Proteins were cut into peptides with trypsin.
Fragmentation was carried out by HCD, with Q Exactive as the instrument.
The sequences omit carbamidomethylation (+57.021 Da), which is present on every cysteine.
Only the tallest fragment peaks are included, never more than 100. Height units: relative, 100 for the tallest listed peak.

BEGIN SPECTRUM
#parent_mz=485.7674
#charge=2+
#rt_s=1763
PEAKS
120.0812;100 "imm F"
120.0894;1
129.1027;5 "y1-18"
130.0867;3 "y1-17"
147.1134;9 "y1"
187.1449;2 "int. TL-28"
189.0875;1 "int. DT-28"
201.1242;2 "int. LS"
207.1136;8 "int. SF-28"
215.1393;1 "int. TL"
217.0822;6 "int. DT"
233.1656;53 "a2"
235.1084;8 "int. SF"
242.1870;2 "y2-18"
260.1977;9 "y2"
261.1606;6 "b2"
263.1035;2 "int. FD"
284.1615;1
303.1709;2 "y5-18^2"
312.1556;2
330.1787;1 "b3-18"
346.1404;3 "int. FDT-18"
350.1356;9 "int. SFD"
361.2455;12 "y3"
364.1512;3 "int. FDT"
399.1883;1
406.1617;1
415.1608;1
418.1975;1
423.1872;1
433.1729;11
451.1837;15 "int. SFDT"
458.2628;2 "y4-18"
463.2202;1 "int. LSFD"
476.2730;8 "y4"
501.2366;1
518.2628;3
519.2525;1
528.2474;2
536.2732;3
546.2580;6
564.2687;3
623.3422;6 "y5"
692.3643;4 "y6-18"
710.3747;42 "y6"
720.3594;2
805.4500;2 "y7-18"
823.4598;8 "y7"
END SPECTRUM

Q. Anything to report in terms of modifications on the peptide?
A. No reportable modification.

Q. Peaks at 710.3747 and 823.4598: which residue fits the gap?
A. The observed gap, 113.0851, agrees with the residue mass of leucine or isoleucine (L/I), 113.0841.

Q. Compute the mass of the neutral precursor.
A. Result 969.520 Da; calc: (m/z − 1.00728) × 2.

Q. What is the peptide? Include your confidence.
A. FLSFDTLK - 99%

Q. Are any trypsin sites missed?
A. No, none.

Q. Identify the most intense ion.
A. m/z 120.0812 is labelled imm F, which refers to the immonium ion of phenylalanine.

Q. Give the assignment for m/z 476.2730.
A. m/z 476.2730 is y4: the last 4 residues (DTLK), charge 1+.

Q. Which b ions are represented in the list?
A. b2.